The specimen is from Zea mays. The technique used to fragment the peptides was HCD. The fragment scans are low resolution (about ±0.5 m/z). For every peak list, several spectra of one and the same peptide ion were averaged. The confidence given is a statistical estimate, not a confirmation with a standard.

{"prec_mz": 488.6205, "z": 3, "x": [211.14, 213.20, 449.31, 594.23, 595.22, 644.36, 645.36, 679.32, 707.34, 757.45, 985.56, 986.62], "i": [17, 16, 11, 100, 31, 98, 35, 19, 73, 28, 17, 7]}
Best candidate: VLEHDILTVSPIK
P(correct): 90%
Elemental formula: C67H114N16O20
Monoisotopic mass: 1462.8395 Da
Bonds covered: 5 of 12
Order not shown by the fragments: V1-L2, E3-H4, T8-K13
Matched peaks: 644.36 y(6); 757.45 y(7); 985.56 y(9); 213.20 b(2); 594.23 b(5); 707.34 b(6); 679.32 a(6); 595.22 b(5) iso1; 645.36 y(6) iso1; 986.62 y(9) iso1